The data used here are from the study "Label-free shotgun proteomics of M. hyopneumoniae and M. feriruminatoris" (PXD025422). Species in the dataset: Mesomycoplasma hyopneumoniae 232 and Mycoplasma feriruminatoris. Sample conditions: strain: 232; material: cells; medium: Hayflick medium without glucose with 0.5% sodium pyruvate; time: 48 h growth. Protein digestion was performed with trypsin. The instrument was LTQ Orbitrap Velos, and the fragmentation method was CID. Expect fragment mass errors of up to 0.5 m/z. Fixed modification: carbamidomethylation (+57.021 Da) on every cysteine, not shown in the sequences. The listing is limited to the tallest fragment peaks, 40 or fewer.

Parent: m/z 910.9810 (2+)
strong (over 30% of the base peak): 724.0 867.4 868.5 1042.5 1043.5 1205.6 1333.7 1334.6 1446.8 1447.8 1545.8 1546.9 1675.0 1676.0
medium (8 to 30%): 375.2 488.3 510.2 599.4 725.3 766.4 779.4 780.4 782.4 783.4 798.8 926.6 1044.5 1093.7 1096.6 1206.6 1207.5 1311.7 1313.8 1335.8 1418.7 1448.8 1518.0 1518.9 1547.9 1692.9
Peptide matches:
* [Gln->pyro-Glu]-QRIESQGLFYQLVEK: confident, 99%
Elemental formula: C83H129N21O25 | Calculated mass: 1819.9468 Da | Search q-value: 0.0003 | Species: Mesomycoplasma hyopneumoniae
Assigned peaks:
m/z 375.2: y3
m/z 488.3: y4
m/z 779.4: y6
m/z 926.6: y7
m/z 1096.6: y9
m/z 1311.7: y11
m/z 510.2: b4
m/z 782.4: b7
m/z 1042.5: b9
m/z 1205.6: b10
m/z 1333.7: b11
m/z 1446.8: b12
m/z 724.0: b12 2+
m/z 1545.8: b13
m/z 1675.0: b14
m/z 599.4: y5-NH3
m/z 1692.9: y14-NH3
m/z 1418.7: a12
m/z 780.4: y6 isotope
m/z 783.4: b7 isotope
m/z 1043.5: b9 isotope
m/z 1206.6: b10 isotope
m/z 1334.6: b11 isotope
m/z 1447.8: b12 isotope
m/z 1546.9: b13 isotope
m/z 1676.0: b14 isotope